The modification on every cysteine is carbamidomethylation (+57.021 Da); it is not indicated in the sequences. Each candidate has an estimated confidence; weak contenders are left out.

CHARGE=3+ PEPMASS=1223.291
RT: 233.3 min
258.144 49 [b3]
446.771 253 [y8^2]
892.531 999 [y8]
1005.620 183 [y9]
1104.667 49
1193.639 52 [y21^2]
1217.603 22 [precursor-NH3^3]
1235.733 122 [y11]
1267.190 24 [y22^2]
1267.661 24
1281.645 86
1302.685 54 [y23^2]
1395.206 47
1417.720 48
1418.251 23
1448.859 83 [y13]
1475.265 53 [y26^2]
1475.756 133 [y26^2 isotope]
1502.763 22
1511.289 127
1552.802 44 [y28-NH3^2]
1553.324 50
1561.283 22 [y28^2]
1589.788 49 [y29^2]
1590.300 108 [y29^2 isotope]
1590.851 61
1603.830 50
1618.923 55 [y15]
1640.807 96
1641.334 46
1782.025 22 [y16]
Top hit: LSGMTGTADTEAFEFQSIYGLNVMVIPPNKPLAR (fairly confident, 90%)
PTMs: none
Elemental formula: C164H259N41O50S2
Bonds covered: 13 of 33
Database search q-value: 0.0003
Protein's organism: Pseudomonas putida
Observed mass: 3666.851 Da

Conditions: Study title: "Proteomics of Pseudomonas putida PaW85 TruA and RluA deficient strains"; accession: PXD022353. The sample was taken from Pseudomonas putida KT2440. Proteolysis was carried out with trypsin. The data come from LTQ Orbitrap XL.